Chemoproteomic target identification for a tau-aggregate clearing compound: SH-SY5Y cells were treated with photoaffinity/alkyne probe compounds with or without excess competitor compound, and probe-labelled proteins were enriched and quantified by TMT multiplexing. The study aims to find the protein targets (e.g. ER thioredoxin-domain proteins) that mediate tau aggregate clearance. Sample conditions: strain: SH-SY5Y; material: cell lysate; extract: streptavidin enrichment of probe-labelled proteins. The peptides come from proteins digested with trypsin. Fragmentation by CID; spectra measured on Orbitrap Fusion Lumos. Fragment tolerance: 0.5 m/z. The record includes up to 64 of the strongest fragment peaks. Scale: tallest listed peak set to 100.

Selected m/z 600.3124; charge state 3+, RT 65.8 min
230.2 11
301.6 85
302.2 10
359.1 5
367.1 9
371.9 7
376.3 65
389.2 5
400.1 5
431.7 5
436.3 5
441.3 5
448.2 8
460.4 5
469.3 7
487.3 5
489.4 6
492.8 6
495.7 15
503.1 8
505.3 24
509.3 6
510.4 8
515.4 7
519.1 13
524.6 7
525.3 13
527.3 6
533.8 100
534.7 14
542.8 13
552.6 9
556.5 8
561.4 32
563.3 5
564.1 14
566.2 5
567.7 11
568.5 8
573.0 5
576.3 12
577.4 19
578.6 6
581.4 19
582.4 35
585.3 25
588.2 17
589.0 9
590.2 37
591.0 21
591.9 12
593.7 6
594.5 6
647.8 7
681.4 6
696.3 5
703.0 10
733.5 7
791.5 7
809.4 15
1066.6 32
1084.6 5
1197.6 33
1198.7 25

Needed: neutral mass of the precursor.
Take the m/z, subtract 1.00728, multiply what remains by 3, and you get 1797.915 Da.

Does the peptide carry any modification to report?
Yes, as follows: a TMT 6/10/11-plex tag on K13.

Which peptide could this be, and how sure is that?
DHQTITIQEMPEK[+229.1629]
Confidence: 0.99
Other candidates: n/a

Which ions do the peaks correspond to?
301.6 is y(3)^2+ | 367.1 is y(4)^2+ | 376.3 is y(1) | 431.7 is y(5)^2+ | 460.4 is b(8)-18^2+ | 469.3 is b(8)^2+ | 495.7 is y(6)^2+ | 505.3 is y(2) | 533.8 is b(9)^2+ | 552.6 is y(7)^2+ | 585.3 is y(3)-17 | 590.2 is b(10)-18^2+ | 647.8 is b(11)^2+ | 696.3 is b(6) | 733.5 is y(4) | 791.5 is b(7)-18 | 809.4 is b(7) | 1066.6 is b(9) | 1197.6 is b(10) | 1198.7 is b(10) iso1